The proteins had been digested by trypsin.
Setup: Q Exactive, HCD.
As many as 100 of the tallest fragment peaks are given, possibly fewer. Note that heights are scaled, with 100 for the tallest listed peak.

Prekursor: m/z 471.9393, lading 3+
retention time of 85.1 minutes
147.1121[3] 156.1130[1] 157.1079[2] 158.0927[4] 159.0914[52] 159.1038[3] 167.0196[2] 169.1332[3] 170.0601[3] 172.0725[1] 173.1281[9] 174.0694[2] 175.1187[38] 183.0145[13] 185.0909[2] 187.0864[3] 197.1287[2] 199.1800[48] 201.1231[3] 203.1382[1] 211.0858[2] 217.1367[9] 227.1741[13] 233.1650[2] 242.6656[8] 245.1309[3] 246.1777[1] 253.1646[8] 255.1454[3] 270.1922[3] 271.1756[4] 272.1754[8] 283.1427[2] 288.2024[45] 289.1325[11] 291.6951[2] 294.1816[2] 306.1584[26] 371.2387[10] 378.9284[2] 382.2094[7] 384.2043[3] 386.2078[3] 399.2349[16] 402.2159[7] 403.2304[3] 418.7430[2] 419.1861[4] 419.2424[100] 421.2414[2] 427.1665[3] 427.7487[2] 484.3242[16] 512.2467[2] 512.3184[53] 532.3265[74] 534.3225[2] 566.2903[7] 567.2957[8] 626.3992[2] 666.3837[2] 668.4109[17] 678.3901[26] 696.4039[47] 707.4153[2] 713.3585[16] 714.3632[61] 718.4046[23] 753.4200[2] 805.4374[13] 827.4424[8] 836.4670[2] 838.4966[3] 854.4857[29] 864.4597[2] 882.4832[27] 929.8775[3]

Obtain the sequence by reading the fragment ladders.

Precursor (3+) at m/z 471.9393: neutral mass 1412.796 Da.

Series: y; read from: C-terminus; start: water plus a proton (19.018):
y1 175.1187: +156.1009 = R
y2 306.1584: +131.0397 = M
y3 419.2424: +113.0840 = L/I
y4 532.3265: +113.0841 = L/I
y5 718.4046: +186.0781 = W
y6 805.4374: +87.0328 = S
Gap from the last y ion to MH+: 608.37 = an open gap

b ladder, read from the N-terminal end, beginning with a proton (1.007):
b2 270.1922: +269.1849 = a gap consistent with L/I + R
b3 399.2349: +129.0427 = E
b4 512.3184: +113.0835 = L/I
b6 696.4039: +184.0855 = a gap consistent with P + S
b7 882.4832: +186.0793 = W

Across the two ladders, b 512.3184 to the complement of y 805.4374: 97.05 = P

Partial sequence: [269.1849]ELPSWLLMR. L stands for leucine or isoleucine, which have the same mass.

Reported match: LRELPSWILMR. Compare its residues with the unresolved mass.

- LR: calculated 269.185, observed 269.1849
Total: 1412.796 Da calculated, 1412.796 Da from the precursor.

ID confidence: 99%
Peak identities: 175.1187 [y1 +R], 306.1584 [y2 +M], 419.2424 [y3 +L], 532.3265 [y4 +I], 718.4046 [y5 +W], 805.4374 [y6 +S], 270.1922 [b2 +LR], 399.2349 [b3 +E], 512.3184 [b4 +L], 696.4039 [b6 +PS], 882.4832 [b7 +W], 157.1079 [y1-H2O], 158.0927 [y1-NH3], 289.1325 [y2-NH3], 402.2159 [y3-NH3], 253.1646 [b2-NH3], 382.2094 [b3-NH3], 678.3901 [b6-H2O], 371.2387 [a3], 484.3242 [a4], 668.4109 [a6], 854.4857 [a7], 185.0909 [internal PS], 199.1800 [internal IL-CO], 217.1367 [internal LM-CO], 227.1741 [internal IL], 245.1309 [internal LM], 159.0914 [immonium W]